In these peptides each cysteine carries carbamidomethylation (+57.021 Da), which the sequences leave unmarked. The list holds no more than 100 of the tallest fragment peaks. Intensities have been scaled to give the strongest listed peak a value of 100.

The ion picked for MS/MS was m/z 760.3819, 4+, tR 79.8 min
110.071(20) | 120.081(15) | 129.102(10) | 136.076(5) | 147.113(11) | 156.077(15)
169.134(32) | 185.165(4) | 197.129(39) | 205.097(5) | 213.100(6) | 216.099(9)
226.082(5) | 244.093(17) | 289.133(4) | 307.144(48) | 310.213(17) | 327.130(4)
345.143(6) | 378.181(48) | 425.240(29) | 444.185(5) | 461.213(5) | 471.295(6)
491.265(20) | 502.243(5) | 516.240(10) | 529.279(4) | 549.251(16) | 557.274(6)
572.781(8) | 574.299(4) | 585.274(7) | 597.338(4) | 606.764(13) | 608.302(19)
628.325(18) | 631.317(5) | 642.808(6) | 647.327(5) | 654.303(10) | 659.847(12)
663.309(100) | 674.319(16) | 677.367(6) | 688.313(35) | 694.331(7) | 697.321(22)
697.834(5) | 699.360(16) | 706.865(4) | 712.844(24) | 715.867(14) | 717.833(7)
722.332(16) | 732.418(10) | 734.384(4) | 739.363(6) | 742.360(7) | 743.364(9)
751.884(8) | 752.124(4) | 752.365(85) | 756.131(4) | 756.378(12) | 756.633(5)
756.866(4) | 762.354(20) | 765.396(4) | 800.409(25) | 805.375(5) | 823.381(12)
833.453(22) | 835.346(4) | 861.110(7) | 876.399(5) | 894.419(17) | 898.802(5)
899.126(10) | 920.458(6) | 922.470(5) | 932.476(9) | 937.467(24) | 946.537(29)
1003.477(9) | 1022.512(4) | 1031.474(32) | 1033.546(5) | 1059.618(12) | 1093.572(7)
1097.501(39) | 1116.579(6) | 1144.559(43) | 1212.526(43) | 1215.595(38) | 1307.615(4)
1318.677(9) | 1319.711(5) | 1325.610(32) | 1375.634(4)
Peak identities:
* 110.071 = Imm-H
* 120.081 = Imm-F
* 156.077 = y1
* 213.100 = y2
* 216.099 = a2
* 226.082 = b2-H2O
* 244.093 = b2
* 327.130 = b3-H2O
* 345.143 = b3
* 597.338 = y6
* 659.847 = y13++
* 663.309 = b12-NH3++
* 734.384 = y7
* 756.131 = precursor-NH3++++
* 756.378 = precursor-NH3++++ isotope
* 756.633 = precursor-NH3++++ 2nd isotope
* 765.396 = y21+++
* 861.110 = y24+++
* 898.802 = y25+++
* 920.458 = y9
* 922.470 = y17++
* 932.476 = y26+++
* 1003.477 = b18++
* 1022.512 = y19++
* 1033.546 = y10
* 1144.559 = b21-NH3++
* 1318.677 = y13
* 1325.610 = b12-NH3
Hits:
1. NETLDATHLAEFHQIEGVIADHGLTLGH - fairly confident
Modified residues: none | Molecular formula: C133H204N38O44 | Calculated monoisotopic mass: 3037.4894 Da | Share of listed intensity explained: 26% | Cleavages seen: 13 of 27 | Measured neutral mass: 3037.498 Da | Peptide ends: one end was not made by the enzyme

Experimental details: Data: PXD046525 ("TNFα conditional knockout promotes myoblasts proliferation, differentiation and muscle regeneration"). Derived from Mus musculus. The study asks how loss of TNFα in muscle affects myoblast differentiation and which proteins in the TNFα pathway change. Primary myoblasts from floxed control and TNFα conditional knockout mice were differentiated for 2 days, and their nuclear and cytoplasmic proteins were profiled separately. Sample conditions: material: primary myoblasts; genotype: floxed control (Tnf flox); time: 2 days differentiation; extract: nuclear protein fraction. The proteins underwent trypsin digestion. Mass spectrometer Orbitrap Exploris 480, fragmentation HCD.